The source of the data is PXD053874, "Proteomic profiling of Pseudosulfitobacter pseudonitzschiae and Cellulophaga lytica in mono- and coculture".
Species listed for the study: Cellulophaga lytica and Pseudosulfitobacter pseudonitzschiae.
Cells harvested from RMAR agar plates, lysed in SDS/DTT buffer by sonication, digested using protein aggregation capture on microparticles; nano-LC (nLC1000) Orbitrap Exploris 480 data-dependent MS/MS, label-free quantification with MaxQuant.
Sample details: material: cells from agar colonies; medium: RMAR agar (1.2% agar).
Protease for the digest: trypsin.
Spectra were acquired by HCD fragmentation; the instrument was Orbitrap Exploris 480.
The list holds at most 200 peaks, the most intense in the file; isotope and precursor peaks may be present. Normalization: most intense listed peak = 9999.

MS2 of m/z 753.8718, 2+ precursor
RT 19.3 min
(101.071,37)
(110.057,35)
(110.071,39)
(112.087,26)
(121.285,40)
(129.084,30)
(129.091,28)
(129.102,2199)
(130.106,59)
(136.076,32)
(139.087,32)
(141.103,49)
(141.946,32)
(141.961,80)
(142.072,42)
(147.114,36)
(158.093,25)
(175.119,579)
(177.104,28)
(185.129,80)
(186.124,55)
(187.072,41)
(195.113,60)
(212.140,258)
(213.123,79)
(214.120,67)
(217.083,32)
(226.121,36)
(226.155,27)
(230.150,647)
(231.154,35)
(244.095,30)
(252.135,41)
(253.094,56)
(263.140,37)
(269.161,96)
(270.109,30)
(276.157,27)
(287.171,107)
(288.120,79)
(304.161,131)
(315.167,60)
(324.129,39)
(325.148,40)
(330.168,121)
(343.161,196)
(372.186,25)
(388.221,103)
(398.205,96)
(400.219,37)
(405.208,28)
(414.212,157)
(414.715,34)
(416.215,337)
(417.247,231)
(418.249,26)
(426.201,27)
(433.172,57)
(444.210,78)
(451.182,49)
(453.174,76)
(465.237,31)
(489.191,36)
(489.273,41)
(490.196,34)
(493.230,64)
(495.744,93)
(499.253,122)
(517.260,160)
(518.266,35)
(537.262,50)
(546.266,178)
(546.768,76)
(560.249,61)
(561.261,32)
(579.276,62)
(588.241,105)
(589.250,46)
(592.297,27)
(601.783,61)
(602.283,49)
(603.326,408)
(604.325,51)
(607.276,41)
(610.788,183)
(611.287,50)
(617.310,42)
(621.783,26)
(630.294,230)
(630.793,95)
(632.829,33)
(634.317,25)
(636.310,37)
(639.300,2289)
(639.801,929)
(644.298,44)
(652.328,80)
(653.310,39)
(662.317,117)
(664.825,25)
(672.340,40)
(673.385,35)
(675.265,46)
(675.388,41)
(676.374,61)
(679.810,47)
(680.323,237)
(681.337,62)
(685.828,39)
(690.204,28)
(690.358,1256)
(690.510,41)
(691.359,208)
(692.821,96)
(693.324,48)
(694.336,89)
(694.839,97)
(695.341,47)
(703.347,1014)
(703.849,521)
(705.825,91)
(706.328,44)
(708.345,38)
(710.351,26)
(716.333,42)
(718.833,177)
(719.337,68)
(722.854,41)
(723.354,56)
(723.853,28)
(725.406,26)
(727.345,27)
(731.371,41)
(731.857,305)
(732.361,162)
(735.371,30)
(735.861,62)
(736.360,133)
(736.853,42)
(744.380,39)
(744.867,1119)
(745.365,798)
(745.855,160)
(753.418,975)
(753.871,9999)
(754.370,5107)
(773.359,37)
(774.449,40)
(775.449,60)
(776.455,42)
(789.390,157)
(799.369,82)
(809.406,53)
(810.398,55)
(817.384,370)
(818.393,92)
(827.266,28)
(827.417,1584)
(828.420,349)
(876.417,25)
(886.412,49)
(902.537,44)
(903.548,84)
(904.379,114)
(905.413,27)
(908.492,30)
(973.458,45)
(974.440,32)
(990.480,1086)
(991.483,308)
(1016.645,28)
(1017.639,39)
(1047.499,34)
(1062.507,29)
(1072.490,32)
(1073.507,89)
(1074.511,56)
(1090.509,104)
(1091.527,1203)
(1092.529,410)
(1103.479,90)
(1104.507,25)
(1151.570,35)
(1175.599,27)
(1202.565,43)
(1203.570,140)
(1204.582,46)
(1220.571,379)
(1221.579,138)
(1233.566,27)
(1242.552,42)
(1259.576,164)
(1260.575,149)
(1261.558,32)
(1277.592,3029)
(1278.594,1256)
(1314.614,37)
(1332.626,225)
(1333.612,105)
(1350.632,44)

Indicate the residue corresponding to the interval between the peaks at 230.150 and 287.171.
A difference of 57.021 is observed; it matches glycine (G), residue mass 57.021.

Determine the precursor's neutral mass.
Computed: 1505.729 Da. Method: (m/z − 1.00728) × 2.

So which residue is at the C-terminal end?
Arginine (R)

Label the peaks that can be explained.
175.119 [y1 +R]; 304.161 [y2 +E]; 417.247 [y3 +L]; 603.326 [y4 +W]; 690.358 [y5 +S]; 827.417 [y6 +H]; 414.212 [y6^2]; 990.480 [y7 +Y]; 495.744 [y7^2]; 1091.527 [y8 +T]; 546.266 [y8^2]; 1220.571 [y9 +E]; 610.788 [y9^2]; 1277.592 [y10 +G]; 639.300 [y10^2]; 703.347 [y11^2 +K]; 230.150 [b2 +TK]; 287.171 [b3 +G]; 416.215 [b4 +E]; 517.260 [b5 +T]; 680.323 [b6 +Y]; 817.384 [b7 +H]; 1203.570 [b10 +SWL]; 1332.626 [b11 +E]; 158.093 [y1-NH3]; 400.219 [y3-NH3]; 672.340 [y5-H2O]; 809.406 [y6-H2O]; 810.398 [y6-NH3]; 405.208 [y6-H2O^2]; 973.458 [y7-NH3]; 537.262 [y8-H2O^2]; 1202.565 [y9-H2O]; 601.783 [y9-H2O^2]; 1259.576 [y10-H2O]; 630.294 [y10-H2O^2]; 694.336 [y11-H2O^2]; 694.839 [y11-NH3^2]; 212.140 [b2-H2O]; 213.123 [b2-NH3]; 269.161 [b3-H2O]; 398.205 [b4-H2O]; 499.253 [b5-H2O]; 662.317 [b6-H2O]; 799.369 [b7-H2O]; 886.412 [b8-H2O]; 1072.490 [b9-H2O]; 1314.614 [b11-H2O]; 388.221 [a4]; 652.328 [a6]; 789.390 [a7]; 744.867 [p-H2O^2]; 753.871 [p^2]; 186.124 [internal-KG]; 187.072 [internal-GE]; 270.109 [internal-GET-H2O]; 288.120 [internal-GET]; 315.167 [internal-KGE]; 451.182 [internal-GETY]; 110.071 [imm(H)]; 112.087 [imm(R-NH3)]; 136.076 [imm(Y)]; 231.154 [b2 13C]; 414.715 [y6^2 13C]; 418.249 [y3 13C]; 518.266 [b5 13C]; 546.768 [y8^2 13C]; 604.325 [y4 13C]; 611.287 [y9^2 13C]; 630.793 [y10-H2O^2 13C]; 639.801 [y10^2 13C]; 691.359 [y5 13C]; 695.341 [y11-NH3^2 13C]; 703.849 [y11^2 13C]; 745.365 [p-H2O^2 13C]; 754.370 [p^2 13C]; 818.393 [b7 13C]; 828.420 [y6 13C]; 991.483 [y7 13C]; 1092.529 [y8 13C]; 1204.582 [b10 13C]; 1221.579 [y9 13C]; 1260.575 [y10-H2O 13C]; 1278.594 [y10 13C]

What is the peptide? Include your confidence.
{"TKGETYHSWLER": "confident"}
Further peaks fit a co-eluting peptide: STDNAIKVTITANR, 2+, precursor 752.41. Ions: 489.191 [b5]; 602.283 [b6]; 774.449 [y7]; 902.537 [y8]